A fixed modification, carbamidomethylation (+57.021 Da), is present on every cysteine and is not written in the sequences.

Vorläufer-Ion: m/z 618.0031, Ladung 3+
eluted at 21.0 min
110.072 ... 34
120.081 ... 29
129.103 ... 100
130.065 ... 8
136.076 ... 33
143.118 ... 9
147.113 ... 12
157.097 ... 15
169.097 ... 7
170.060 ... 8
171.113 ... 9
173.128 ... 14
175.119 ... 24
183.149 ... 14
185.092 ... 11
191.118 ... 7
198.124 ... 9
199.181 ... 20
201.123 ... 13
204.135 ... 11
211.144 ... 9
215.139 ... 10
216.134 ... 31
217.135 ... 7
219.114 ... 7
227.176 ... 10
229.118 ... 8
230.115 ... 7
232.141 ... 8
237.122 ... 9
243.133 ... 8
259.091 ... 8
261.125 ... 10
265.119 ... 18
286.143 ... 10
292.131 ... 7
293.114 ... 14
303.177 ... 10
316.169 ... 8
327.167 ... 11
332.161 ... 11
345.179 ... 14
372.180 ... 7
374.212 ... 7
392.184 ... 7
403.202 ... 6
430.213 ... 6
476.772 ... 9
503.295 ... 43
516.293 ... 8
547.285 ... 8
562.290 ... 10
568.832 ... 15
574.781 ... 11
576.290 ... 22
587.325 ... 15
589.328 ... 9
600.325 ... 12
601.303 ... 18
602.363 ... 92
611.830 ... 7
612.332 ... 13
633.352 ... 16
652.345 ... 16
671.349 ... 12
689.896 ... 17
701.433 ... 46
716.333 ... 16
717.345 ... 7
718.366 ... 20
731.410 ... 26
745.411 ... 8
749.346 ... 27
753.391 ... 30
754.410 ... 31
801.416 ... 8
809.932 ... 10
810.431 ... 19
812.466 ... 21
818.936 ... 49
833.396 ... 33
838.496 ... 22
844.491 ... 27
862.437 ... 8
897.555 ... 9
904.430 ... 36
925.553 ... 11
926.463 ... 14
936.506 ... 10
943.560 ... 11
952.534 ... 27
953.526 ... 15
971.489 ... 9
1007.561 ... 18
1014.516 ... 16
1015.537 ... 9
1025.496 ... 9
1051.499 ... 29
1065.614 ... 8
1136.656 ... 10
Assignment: SKEELEALNHVVSIAGR
Certainty: firm, 99%
Elemental formula: C79H134N24O27; Monoisotopic mass: 1850.9850 Da; Precursor error: +1.3 ppm; Intensity explained: 37%; Bonds covered: 14 of 16; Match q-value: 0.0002; Protein's organism: Vibrio cholerae
Annotation: y6 = 602.363, y15^2 = 818.936, y7 = 701.433, y5 = 503.295, imm(H) = 110.072, y14^2 = 754.410, b2 = 216.134, y9 = 952.534, y1 = 175.119, b10^2 = 576.290, y8 = 838.496, y15-NH3^2 = 810.431, y13^2 = 689.896, b9 = 1014.516, y12^2 = 633.352, y11^2 = 568.832, b3 = 345.179, prec-NH3^3 = 612.332, b3-H2O = 327.167, y11 = 1136.656, y15-H2O^2 = 809.932, y3 = 303.177, b2-H2O = 198.124, y9^2 = 476.772, y14-H2O^2 = 745.411, y10 = 1065.614, y2 = 232.141, EEL internal = 372.180

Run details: Sample organism: Vibrio cholerae O1 biovar El Tor str. N16961. Conditions of this sample: strain: N16961; material: membrane fraction; fraction: gel band 10. The peptides come from proteins digested with trypsin. The peptides were measured on Orbitrap Fusion Lumos.